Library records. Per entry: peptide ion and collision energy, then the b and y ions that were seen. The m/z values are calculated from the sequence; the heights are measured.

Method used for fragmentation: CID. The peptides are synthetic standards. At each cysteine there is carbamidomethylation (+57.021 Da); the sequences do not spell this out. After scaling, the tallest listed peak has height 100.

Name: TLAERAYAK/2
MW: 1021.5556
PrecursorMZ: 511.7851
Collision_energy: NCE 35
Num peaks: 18
147.11 4 y1
215.14 22 b2
218.15 8 y2
286.18 5 b3
369.20 2 y6++
381.21 13 y3
404.72 37 y7++
415.22 5 b4
438.73 2 b8++
452.25 5 y4
461.26 20 y8++
571.32 4 b5
608.35 21 y5
642.36 8 b6
737.39 14 y6
805.42 38 b7
808.43 100 y7
876.46 74 b8

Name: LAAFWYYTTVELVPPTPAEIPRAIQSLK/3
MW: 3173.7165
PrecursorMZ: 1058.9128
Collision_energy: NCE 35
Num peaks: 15
661.89 2 y12++
809.47 100 y15++
859.00 11 y16++
915.44 5 b7
980.07 16 y18++
1029.60 2 y19++
1080.13 1 y20++
1130.65 4 y21++
1212.18 6 y22++
1216.60 1 b10
1294.18 7 b23++
1345.65 1 b11
1386.75 4 y24++
1458.73 2 b12
1557.80 7 b13

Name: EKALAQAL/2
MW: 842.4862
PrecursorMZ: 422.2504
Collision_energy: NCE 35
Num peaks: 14
132.10 39 y1
203.14 100 y2
258.14 4 b2
329.18 9 b3
331.20 54 y3
356.70 38 b7++
357.73 20 y7++
402.23 89 y4
442.27 21 b4
513.30 12 b5
515.32 5 y5
586.36 25 y6
641.36 23 b6
712.40 36 b7

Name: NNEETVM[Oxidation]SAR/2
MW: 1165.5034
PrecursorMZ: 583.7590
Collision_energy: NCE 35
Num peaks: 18
175.12 4 y1
229.09 35 b2
246.16 10 y2
333.19 47 y3
340.67 18 y6++
358.14 45 b3
469.72 18 y8++
480.22 69 y4
487.18 33 b4
526.74 24 y9++
579.29 12 y5
680.34 73 y6
687.29 12 b6
809.38 100 y7
834.33 14 b7
921.36 10 b8
938.42 67 y8
992.40 8 b9

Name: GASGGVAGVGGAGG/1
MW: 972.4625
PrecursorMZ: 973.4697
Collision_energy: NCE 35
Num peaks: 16
417.21 3 y6
429.21 2 b6
474.23 27 y7
500.25 4 b7
545.27 32 y8
557.27 7 b8
644.34 3 y9
656.34 56 b9
701.36 6 y10
713.36 23 b10
758.38 11 y11
770.38 17 b11
841.42 100 b12
845.41 22 y12
898.44 34 b13
916.45 2 y13

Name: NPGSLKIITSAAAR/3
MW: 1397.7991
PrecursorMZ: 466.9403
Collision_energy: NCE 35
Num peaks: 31
159.10 3 y3++
175.12 8 y1
212.10 14 b2
238.13 11 y5++
246.16 15 y2
269.12 3 b3
288.66 21 y6++
299.17 2 b6++
317.19 42 y3
345.20 9 y7++
355.71 9 b7++
356.16 6 b4
388.23 39 y4
401.74 6 y8++
412.26 39 b8++
475.26 64 y5
506.30 12 b10++
522.33 21 y10++
541.81 14 b11++
565.85 27 y11++
576.31 86 y6
577.33 29 b12++
594.36 100 y12++
597.34 9 b6
612.85 6 b13++
642.89 8 y13++
689.39 12 y7
710.42 24 b7
802.48 3 y8
823.50 12 b8
924.55 3 b9

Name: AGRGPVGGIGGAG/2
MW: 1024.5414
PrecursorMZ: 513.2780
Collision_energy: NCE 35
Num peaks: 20
204.10 2 y3
261.12 10 y4
285.17 4 b3
342.19 2 b4
374.20 4 y5
383.22 4 b9++
411.73 8 b10++
431.22 10 y6
439.24 2 b5
440.24 37 b11++
475.76 100 b12++
488.25 26 y7
538.31 38 b6
595.33 7 b7
652.35 7 b8
684.37 1 y9
741.39 4 y10
765.44 42 b9
822.46 11 b10
879.48 7 b11

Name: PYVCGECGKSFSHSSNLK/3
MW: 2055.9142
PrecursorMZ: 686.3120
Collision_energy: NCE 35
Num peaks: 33
260.20 2 y2
261.12 11 b2
343.19 2 y6++
360.19 6 b3
374.24 2 y3
386.70 2 y7++
460.24 2 y8++
461.27 2 y4
503.75 4 y9++
520.22 5 b4
548.30 8 y5
567.80 3 y10++
569.74 3 b10++
577.24 3 b5
596.31 3 y11++
643.27 5 b11++
676.32 36 y12++
706.29 4 b6
740.85 3 y13++
755.32 7 b13++
769.36 30 y14++
772.39 11 y7
798.83 4 b14++
842.35 3 b15++
849.37 62 y15++
866.32 2 b7
898.91 100 y16++
919.46 6 y8
923.34 2 b8
955.91 11 b17++
980.44 24 y17++
1006.50 7 y9
1051.43 3 b9

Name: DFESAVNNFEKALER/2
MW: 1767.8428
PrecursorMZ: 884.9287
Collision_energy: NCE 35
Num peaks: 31
263.10 3 b2
304.16 4 y2
392.15 5 b3
417.25 11 y3
479.18 2 b4
488.28 22 y4
550.21 8 b5
560.79 4 y9++
610.33 8 y10++
616.38 31 y5
645.84 14 y11++
649.28 6 b6
689.36 54 y12++
745.42 26 y6
753.88 25 y13++
763.33 2 b7
827.42 100 y14++
877.37 29 b8
892.49 16 y7
1006.53 28 y8
1024.44 4 b9
1120.57 81 y9
1153.48 3 b10
1219.64 36 y10
1281.57 1 b11
1290.68 12 y11
1352.61 6 b12
1377.71 11 y12
1465.70 4 b13
1506.75 2 y13
1594.74 6 b14

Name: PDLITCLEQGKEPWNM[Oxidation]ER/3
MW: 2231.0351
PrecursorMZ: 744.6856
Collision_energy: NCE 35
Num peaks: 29
213.09 3 b2
326.17 15 b3
424.69 7 y6++
439.26 9 b4
540.30 3 b5
553.26 2 y8++
565.24 5 y4
581.77 3 y9++
645.80 5 y10++
692.84 9 b12++
700.33 3 b6
710.32 7 y11++
766.86 3 y12++
813.42 3 b7
834.41 2 b14++
846.88 19 y13++
848.37 29 y6
891.43 2 b15++
897.40 100 y14++
942.46 3 b8
953.94 26 y15++
977.41 10 y7
1010.48 42 y16++
1029.47 3 b17++
1068.00 19 y17++
1070.52 3 b9
1127.54 1 b10
1255.64 2 b11
1384.68 2 b12

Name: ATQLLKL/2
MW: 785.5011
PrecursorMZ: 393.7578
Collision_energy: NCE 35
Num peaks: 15
132.10 34 y1
173.09 17 b2
243.69 2 y4++
260.20 37 y2
301.15 10 b3
307.72 31 y5++
328.21 69 b6++
358.24 6 y6++
373.28 28 y3
414.23 21 b4
486.36 32 y4
527.32 100 b5
614.42 52 y5
655.41 76 b6
715.47 2 y6

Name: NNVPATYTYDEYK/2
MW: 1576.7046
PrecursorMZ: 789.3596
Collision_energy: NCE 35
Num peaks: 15
229.09 8 b2
310.18 5 y2
328.16 67 b3
554.25 5 y4
597.30 3 b6
625.78 5 y10++
675.32 5 y11++
732.34 3 y12++
818.36 3 y6
981.42 3 y7
1024.47 2 b9
1082.47 3 y8
1250.56 100 y10
1349.63 3 y11
1431.61 2 b12

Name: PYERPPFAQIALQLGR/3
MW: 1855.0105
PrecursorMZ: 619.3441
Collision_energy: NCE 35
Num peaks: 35
232.14 5 y2
261.12 5 b2
293.69 2 y5++
345.22 12 y3
370.69 1 b6++
385.75 2 y7++
390.17 4 b3
444.22 5 b7++
449.78 2 y8++
473.28 26 y4
479.74 9 b8++
485.30 2 y9++
543.77 100 b9++
546.27 9 b4
586.37 61 y5
600.31 73 b10++
607.36 2 y11++
635.83 48 b11++
655.88 16 y12++
657.40 87 y6
692.37 11 b12++
733.93 12 y13++
756.40 15 b13++
770.49 28 y7
798.45 70 y14++
812.95 10 b14++
841.46 2 b15++
879.99 39 y15++
887.44 8 b7
898.55 7 y8
958.48 12 b8
969.58 2 y9
1086.54 17 b9
1199.62 3 b10
1270.66 1 b11